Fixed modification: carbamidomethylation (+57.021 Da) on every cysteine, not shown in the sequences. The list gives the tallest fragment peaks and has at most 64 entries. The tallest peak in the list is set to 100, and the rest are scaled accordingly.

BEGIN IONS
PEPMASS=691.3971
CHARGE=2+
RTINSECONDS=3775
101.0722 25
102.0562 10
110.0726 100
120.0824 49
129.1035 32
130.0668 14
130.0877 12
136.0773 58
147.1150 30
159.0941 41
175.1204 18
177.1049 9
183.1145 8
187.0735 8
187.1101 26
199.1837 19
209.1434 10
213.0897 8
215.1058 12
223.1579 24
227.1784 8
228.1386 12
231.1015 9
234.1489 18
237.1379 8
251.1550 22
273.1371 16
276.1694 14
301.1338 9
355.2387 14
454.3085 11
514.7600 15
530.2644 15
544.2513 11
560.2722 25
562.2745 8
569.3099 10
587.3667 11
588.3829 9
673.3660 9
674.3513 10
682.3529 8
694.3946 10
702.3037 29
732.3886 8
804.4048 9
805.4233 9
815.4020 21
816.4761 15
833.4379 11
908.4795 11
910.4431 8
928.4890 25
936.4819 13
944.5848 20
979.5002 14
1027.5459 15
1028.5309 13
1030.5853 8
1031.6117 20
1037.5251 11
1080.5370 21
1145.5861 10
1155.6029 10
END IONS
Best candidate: LIQVLIGDEPER (99%)
Molecular formula: C61H104N16O20 | Calculated mass: 1380.7613 Da | Cleavages seen: 7 of 11 | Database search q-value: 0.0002 | From protein: Protein HGH1 homolog (HGH1, Q9BTY7) | Measured neutral mass: 1380.780 Da | Order taken from the database: G7-D8, E9-E11
Peak annotations: Q immonium 101.0722 | E immonium 102.0562 | y1 175.1204 | a2 199.1837 | b2 227.1784 | b3 355.2387 | b4 454.3085 | y4 530.2644 | y10-H2O(2+) 569.3099 | y6 702.3037 | y7 815.4020 | y8 928.4890 | y9 1027.5459 | y10 1155.6029

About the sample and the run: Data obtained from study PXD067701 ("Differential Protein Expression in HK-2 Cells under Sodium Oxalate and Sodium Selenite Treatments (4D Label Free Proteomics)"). The material is from Homo sapiens. Sample details: strain: HK-2; material: cells. Protease for the digest: trypsin. The mass spectrometer used was Q Exactive, with HCD as the fragmentation method.